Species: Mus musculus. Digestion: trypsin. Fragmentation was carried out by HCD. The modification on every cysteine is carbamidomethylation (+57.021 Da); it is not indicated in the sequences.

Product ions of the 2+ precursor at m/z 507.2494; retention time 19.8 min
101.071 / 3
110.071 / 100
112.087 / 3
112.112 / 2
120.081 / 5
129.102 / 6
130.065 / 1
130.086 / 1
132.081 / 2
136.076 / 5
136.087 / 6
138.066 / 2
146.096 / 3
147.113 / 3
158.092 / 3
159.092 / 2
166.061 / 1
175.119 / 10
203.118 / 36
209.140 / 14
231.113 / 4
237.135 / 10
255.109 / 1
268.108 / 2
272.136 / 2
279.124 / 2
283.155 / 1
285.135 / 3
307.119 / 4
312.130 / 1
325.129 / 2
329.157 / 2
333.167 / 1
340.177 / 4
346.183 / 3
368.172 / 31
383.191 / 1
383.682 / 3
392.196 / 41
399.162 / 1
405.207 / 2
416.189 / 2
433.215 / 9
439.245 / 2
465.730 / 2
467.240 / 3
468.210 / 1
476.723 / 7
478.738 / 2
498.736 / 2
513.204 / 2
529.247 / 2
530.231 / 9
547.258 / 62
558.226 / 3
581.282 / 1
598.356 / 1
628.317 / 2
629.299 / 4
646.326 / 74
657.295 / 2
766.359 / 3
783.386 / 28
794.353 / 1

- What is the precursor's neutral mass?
  Result 1012.484 Da; calc: (m/z − 1.00728) × 2.

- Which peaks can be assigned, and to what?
  * 175.119 = y1
* 346.183 = y3
* 433.215 = y4
* 547.258 = y5
* 646.326 = y6
* 783.386 = y7
* 392.196 = y7²⁺
* 465.730 = y8²⁺
* 231.113 = b2
* 368.172 = b3
* 467.240 = b4
* 581.282 = b5
* 158.092 = y1-NH3
* 272.136 = y2-NH3
* 329.157 = y3-NH3
* 416.189 = y4-NH3
* 529.247 = y5-H2O
* 530.231 = y5-NH3
* 628.317 = y6-H2O
* 629.299 = y6-NH3
* 766.359 = y7-NH3
* 383.191 = y7-H2O²⁺
* 383.682 = y7-NH3²⁺
* 203.118 = a2
* 340.177 = a3
* 439.245 = a4
* 498.736 = parent-NH3²⁺
* 209.140 = int HV-CO
* 237.135 = int HV
* 285.135 = int FH
* 110.071 = H immonium
* 112.087 = R-NH3 immonium
* 120.081 = F immonium

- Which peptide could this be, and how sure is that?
  T[Dehydrated]FHVNSGNR
Chance of being right: 90%

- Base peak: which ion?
  At m/z 110.071 the ion is H immonium, which denotes the immonium ion of histidine.

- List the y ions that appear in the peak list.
  y1, y3, y4, y5, y6, y7 and y8.

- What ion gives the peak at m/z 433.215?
  At m/z 433.215 the ion is y4, which denotes the last 4 residues (SGNR), charge 1+.